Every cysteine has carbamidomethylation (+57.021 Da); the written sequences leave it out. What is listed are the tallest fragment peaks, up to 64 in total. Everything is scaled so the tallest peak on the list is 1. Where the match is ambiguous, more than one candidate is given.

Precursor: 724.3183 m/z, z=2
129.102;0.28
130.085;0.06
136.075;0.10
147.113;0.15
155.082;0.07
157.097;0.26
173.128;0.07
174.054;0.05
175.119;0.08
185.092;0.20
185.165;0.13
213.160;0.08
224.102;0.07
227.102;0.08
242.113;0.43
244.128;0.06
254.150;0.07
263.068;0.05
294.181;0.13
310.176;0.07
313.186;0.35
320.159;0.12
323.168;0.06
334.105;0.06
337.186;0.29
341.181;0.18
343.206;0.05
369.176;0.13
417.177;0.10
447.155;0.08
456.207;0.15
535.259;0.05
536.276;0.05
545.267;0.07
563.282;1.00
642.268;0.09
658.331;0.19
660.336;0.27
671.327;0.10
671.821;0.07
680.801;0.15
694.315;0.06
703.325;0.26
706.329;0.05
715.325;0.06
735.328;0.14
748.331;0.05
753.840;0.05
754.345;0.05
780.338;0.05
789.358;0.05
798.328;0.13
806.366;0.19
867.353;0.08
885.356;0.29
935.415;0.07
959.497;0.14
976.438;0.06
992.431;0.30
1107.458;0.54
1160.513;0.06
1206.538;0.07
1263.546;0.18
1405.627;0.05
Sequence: SPGVDGEAGDPEW(+3.99)K
ID confidence: probable, 90%
Modifications: oxidation to kynurenine on W13
Chemical formula: C61H90N16O25
Theoretical neutral mass: 1446.6263 Da
Precursor mass error: -2.9 ppm
Explained intensity: 68%
Bond coverage: 11 of 13
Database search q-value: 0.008
Protein: Reticulocyte-binding protein 2-like a (AWC38_SpisGene16895, A0A2B4RPI5)
Location: 402-415
Measured neutral mass: 1446.622 Da
Interpreted peaks: [(563.282, "y_4"), (1107.458, "y_10"), (242.113, "b_3"), (313.186, "a_4"), (992.431, "y_9"), (885.356, "b_10"), (337.186, "y_2"), (129.102, "y_1-H2O"), (157.097, "a_2"), (185.092, "b_2"), (806.366, "y_7"), (1263.546, "y_12"), (341.181, "b_4"), (147.113, "y_1"), (680.801, "y_13++"), (456.207, "b_5"), (735.328, "y_6"), (369.176, "int. PGVD"), (320.159, "y_2-NH3"), (417.177, "int. PEW(+3.99)"), (642.268, "b_7"), (227.102, "int. PE"), (867.353, "b_10-H2O"), (545.267, "y_4-H2O"), (224.102, "b_3-H2O"), (935.415, "y_8"), (155.082, "int. PG"), (254.150, "int. PGV"), (323.168, "b_4-H2O"), (130.085, "y_1-NH3")]

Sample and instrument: The enzyme used for digestion was trypsin. The data were collected using HCD fragmentation.